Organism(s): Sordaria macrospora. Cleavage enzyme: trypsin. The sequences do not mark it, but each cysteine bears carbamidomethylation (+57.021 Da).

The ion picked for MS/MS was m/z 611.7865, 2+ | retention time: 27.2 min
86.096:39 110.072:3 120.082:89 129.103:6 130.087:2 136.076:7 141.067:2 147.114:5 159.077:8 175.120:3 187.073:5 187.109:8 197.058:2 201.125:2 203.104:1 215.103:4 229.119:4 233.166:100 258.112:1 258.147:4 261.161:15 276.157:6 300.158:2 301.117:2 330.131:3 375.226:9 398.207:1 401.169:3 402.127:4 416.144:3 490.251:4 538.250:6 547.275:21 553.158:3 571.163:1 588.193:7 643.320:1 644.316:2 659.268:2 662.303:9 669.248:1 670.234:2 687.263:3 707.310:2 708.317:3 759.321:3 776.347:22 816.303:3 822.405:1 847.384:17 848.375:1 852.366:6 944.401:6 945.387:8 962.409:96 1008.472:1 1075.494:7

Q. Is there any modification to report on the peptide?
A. Yes; deamidation on N3.

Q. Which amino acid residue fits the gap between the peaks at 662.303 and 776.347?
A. The separation is 114.044, consistent with asparagine (N) at residue mass 114.043.

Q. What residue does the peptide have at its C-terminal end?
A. Residue: lysine (K).

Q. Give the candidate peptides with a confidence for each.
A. FLN[+0.9840]ANDGDVEK - high

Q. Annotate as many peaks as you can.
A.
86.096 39 imm L/I
110.072 3 ?
120.082 89 imm F
129.103 6 y1-18
130.087 2 y1-17
136.076 7 ?
141.067 2 ?
147.114 5 y1
159.077 8 int. N[+0.9840]A-28
175.120 3 ?
187.073 5 int. N[+0.9840]A
187.109 8 int. DV-28
197.058 2 ?
201.125 2 int. LN[+0.9840]-28
203.104 1 ?
215.103 4 int. DV
229.119 4 int. LN[+0.9840]
233.166 100 a2
258.112 1 ?
258.147 4 y2-18
261.161 15 b2
276.157 6 y2
300.158 2 int. LN[+0.9840]A
301.117 2 int. N[+0.9840]AN
330.131 3 ?
375.226 9 y3
398.207 1 ?
401.169 3 int. GDVE
402.127 4 int. NDGD
416.144 3 int. N[+0.9840]AND
490.251 4 y4
538.250 6 y10^2
547.275 21 y5
553.158 3 ?
571.163 1 ?
588.193 7 ?
643.320 1 ?
644.316 2 ?
659.268 2 b6-17
662.303 9 y6
669.248 1 ?
670.234 2 ?
687.263 3 ?
707.310 2 ?
708.317 3 ?
759.321 3 y7-17
776.347 22 y7
816.303 3 ?
822.405 1 ?
847.384 17 y8
848.375 1 ?
852.366 6 ?
944.401 6 y9-18
945.387 8 y9-17
962.409 96 y9
1008.472 1 ?
1075.494 7 y10

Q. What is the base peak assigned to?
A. m/z 233.166 is due to a2, that is, the first 2 residues (FL), charge 1+, minus CO.

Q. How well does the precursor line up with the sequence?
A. The error is +5.8 ppm relative to the theoretical m/z of 611.7829.